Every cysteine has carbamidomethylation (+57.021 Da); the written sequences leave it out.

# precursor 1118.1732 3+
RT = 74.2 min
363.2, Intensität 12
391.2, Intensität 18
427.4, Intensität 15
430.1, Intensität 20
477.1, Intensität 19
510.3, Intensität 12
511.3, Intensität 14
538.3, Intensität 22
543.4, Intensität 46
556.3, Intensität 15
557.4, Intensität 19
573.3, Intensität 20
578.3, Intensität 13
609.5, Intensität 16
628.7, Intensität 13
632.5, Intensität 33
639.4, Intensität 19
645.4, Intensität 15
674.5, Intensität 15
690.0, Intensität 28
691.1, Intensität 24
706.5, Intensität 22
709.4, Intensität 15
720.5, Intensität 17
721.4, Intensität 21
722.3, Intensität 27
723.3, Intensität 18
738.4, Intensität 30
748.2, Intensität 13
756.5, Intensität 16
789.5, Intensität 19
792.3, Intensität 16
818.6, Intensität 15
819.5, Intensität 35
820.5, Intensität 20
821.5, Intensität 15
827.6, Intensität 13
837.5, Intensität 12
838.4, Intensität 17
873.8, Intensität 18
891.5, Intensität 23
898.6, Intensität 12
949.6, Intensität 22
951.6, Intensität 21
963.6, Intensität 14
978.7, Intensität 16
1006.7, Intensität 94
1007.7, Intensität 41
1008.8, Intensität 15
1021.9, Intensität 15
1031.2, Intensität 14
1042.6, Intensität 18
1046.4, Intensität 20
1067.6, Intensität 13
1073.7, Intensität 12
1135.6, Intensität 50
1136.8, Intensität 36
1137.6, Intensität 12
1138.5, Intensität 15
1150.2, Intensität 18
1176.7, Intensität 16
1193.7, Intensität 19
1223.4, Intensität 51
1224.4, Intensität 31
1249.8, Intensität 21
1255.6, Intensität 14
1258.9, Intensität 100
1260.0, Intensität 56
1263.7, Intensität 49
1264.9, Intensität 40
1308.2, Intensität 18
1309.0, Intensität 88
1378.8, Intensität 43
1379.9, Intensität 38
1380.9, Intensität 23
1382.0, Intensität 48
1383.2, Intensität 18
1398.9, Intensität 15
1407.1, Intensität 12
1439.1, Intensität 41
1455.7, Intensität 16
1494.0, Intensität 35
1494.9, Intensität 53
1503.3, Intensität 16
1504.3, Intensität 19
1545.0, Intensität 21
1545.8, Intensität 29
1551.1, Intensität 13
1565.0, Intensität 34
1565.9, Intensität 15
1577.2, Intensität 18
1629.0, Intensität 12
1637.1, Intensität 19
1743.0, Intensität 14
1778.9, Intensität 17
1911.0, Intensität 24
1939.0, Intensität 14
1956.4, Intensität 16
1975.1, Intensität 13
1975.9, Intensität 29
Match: TVM[+15.9949]ENFVAFVDKCCAADDKEGCFVLEGPK
Reliability: 0.99
Other possibilities: n/a
Formula: C144H222N36O48S4 | Calculated mass: 3351.4920 Da | Precursor error: +1.7 ppm | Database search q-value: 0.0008
Identified fragments: 543.4: y_5, 632.5: y_11^2+, 720.5: b_6-H2O, 721.4: b_6-NH3, 738.4: b_6, 789.5: y_7, 818.6: y_15^2+, 819.5: b_7-H2O, 837.5: b_7, 891.5: b_8-NH3, 898.6: y_16^2+, 949.6: y_8, 978.7: y_17^2+, 1006.7: y_9, 1007.7: y_9 M+1, 1042.6: y_18^2+, 1135.6: y_10, 1136.8: y_10 M+1, 1193.7: b_21-H2O^2+, 1223.4: y_21^2+, 1249.8: y_22-H2O^2+, 1258.9: y_22^2+, 1263.7: y_11, 1264.9: y_11 M+1, 1308.2: y_23^2+, 1378.8: y_12, 1379.9: y_12 M+1, 1382.0: y_24^2+, 1439.1: y_25^2+, 1503.3: y_26^2+, 1565.0: y_14, 1565.9: y_14 M+1, 1778.9: y_16-NH3, 1975.1: b_17

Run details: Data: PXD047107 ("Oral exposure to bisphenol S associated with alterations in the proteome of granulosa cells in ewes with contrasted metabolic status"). The specimen is from Ovis aries. Sample details: strain: Ile-de-France; material: granulosa cells from preovulatory follicles; fraction: gel band 2. Cleavage enzyme: trypsin. Instrument used: LTQ Orbitrap Velos. Fragment tolerance: 0.5 m/z.